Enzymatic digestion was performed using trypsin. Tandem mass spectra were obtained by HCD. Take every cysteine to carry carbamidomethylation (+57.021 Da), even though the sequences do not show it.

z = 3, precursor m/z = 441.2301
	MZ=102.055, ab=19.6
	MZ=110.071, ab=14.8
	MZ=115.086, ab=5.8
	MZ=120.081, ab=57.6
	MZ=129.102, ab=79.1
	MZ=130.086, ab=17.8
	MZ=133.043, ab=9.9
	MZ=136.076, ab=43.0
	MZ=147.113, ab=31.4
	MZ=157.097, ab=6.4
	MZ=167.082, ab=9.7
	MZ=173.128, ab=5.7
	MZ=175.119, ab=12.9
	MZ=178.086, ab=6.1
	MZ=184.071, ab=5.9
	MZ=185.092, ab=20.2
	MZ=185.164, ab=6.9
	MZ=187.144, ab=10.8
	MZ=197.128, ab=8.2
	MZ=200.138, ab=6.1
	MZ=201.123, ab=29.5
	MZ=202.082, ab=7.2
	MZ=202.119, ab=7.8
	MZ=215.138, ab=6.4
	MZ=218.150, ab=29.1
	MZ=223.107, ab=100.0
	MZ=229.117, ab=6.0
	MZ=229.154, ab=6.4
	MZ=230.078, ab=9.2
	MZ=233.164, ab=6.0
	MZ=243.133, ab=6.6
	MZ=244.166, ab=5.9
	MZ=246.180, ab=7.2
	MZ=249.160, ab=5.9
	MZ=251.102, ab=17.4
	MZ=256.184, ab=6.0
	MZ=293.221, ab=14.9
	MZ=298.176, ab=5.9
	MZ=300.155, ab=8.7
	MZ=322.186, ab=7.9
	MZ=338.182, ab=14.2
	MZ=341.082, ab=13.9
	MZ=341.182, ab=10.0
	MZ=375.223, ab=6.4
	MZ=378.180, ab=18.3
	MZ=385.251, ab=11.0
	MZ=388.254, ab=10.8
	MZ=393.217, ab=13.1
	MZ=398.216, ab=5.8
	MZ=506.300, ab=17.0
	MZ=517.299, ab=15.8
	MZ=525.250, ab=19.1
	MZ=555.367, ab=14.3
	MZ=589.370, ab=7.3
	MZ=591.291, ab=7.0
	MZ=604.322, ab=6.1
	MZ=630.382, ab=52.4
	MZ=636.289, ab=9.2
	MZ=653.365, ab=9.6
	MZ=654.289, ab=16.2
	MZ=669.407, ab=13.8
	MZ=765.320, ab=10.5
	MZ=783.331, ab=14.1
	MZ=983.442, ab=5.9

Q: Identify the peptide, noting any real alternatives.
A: LKPSIEEFCAK 99%

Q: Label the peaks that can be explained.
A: Imm-E (102.055) | Imm-F (120.081) | y1-H2O (129.102) | y1-NH3 (130.086) | Imm-C(cam) (133.043) | y1 (147.113) | y2-H2O (200.138) | y2-NH3 (201.123) | y2 (218.150) | PSI internal (298.176) | y3 (378.180) | y4 (525.250) | y5 (654.289) | y6-H2O (765.320) | y6 (783.331) | y8 (983.442)

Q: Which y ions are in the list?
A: y1, y2, y3, y4, y5, y6 and y8.

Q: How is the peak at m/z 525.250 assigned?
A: For m/z 525.250, the assignment is y4: the last 4 residues (FCAK), charge 1+.

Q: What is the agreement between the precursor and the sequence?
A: Error in ppm: -4.8 (calculated m/z 441.2322).

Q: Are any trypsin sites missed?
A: None.